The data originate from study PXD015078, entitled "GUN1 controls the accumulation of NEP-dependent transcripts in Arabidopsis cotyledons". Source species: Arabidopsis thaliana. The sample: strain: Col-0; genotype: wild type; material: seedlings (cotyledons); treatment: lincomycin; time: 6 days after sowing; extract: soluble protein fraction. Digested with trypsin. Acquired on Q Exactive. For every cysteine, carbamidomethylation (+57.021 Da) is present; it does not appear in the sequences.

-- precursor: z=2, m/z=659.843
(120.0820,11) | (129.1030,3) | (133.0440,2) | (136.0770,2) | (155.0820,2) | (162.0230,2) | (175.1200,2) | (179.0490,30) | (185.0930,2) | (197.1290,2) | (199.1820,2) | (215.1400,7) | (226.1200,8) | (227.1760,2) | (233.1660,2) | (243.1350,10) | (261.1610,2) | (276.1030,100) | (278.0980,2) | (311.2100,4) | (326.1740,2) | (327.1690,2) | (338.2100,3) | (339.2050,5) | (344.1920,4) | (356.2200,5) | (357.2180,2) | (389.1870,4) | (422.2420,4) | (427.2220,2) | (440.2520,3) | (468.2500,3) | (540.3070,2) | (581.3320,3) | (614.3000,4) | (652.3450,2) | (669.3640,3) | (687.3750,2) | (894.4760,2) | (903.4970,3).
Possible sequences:
* ELLFTTPGALPC - confident, 99%
Modifications: only the fixed ones
Molecular formula: C60H95N13O18S
Bonds covered: 6 of 11
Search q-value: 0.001
Species: Arabidopsis thaliana
Precursor neutral mass: 1317.671 Da
Interpreted peaks: 120.0820 Imm-F | 133.0440 Imm-C(cam) | 155.0820 int(PG) | 179.0490 y1+ | 199.1820 int(LL-CO) | 215.1400 a2+ | 226.1200 int(PGA) | 227.1760 int(LL) | 233.1660 int(LF-CO) | 243.1350 b2+ | 261.1610 int(LF) | 276.1030 y2+ | 327.1690 int(TPGA) | 338.2100 b3-H2O+ | 339.2050 int(PGAL) | 356.2200 b3+ | 389.1870 y3+ | 614.3000 y6+ | 687.3750 b6-H2O+